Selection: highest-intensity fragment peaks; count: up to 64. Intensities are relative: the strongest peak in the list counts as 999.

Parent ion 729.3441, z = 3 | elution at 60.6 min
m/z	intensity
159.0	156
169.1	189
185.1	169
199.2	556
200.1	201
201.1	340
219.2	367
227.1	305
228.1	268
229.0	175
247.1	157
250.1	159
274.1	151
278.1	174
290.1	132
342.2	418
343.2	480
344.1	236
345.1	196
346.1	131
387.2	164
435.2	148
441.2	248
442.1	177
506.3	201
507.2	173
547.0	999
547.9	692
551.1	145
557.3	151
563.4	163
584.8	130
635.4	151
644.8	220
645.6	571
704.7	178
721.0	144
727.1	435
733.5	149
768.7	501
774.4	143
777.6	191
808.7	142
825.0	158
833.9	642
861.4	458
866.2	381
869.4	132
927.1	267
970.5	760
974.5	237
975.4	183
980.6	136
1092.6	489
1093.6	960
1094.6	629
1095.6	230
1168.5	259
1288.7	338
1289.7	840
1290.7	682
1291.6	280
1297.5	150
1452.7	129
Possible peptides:
1. VFSWLQQEGHLSEEEMAR(+10)	firm, 99%
Modifications: a heavy SILAC label on R18 | Elemental formula: C89[13C]6H142N22[15N]4O31S | Calculated monoisotopic mass: 2185.0138 Da | Matched intensity: 27% | Backbone bonds with an ion: 12 of 17 | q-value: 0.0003 | Residues the ladder does not order: V1-F2, G9-H10, M16-A17
Identified fragments: y16++ = 970.5 | y14++ = 833.9 | y5 = 645.6 | y7 = 861.4 | a2 = 219.2 | y15++ = 927.1 | y10 = 1168.5 | y8 = 974.5 | y13++ = 777.6 | y8 M+1 = 975.4 | y1 = 185.1 | y3 = 387.2 | y14-H2O++ = 825.0 | b2 = 247.1 | Imm-W = 159.0 | y11 = 1297.5 | a6 = 733.5 | y6 = 774.4 | y10++ = 584.8

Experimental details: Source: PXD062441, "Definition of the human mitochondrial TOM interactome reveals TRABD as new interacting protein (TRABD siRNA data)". Sample source (organism): Homo sapiens. The study maps the human mitochondrial TOM complex interactome and identifies TRABD as a new interactor. In this dataset, HEK293 cells were treated with TRABD siRNA or non-targeting siRNA, SILAC labelled, and lysates were mixed to measure the effect of TRABD knockdown on the cellular proteome, in four biological replicates with a label switch. The sample: strain: HEK293 Flp-In T-REx; material: whole cell lysate; medium: SILAC DMEM high glucose with 10% dialyzed FBS; time: 72 h after siRNA transfection; silac mix: TRABD siRNA versus non-targeting siRNA. The proteins were cleaved with trypsin. MS2 spectra: HCD, acquired on Orbitrap Ascend. The fragment scans are low resolution (about ±0.5 m/z).